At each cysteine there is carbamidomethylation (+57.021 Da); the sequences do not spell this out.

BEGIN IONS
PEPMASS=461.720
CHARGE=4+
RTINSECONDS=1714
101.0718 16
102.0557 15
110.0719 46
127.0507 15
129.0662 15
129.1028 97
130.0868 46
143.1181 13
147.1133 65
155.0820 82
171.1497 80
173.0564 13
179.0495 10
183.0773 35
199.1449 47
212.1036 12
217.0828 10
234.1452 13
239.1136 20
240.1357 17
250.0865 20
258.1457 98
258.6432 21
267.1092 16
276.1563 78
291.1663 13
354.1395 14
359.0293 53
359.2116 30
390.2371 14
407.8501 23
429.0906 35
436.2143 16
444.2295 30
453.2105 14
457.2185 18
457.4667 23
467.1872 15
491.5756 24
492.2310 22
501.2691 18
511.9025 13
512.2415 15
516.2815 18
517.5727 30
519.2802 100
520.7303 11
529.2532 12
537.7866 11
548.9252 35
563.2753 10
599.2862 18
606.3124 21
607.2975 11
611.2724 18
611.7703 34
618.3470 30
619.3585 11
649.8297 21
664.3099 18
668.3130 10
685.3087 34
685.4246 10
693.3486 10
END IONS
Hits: {"QAGDSSSHRQQGITDEK": 0.99}
Calculated monoisotopic mass: 1842.8456 Da; Share of listed intensity explained: 44%; Protein: Sperm-associated antigen 1 (SPAG1, Q07617); Location: 605-621; Organism: Homo sapiens; Precursor neutral mass: 1842.851 Da
Marked peaks:
258.1457 y2-H2O
129.1028 y1-H2O
276.1563 y2
147.1133 y1
130.0868 y1-NH3
110.0719 immonium H
183.0773 b2-NH3
548.9252 y15 3+
611.7703 b12-NH3 2+
491.5756 y13 3+
457.4667 parent-NH3 4+
492.2310 y4
606.3124 y10 2+
649.8297 y11 2+
239.1136 b3-H2O
611.2724 b12-H2O 2+
457.2185 parent-H2O 4+
101.0718 a1
102.0557 immonium E
354.1395 b4-H2O
537.7866 y9 2+
693.3486 y12 2+
668.3130 b13-NH3 2+

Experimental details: The biological material was derived from Homo sapiens. Proteins were proteolysed with trypsin. Fragmentation = HCD.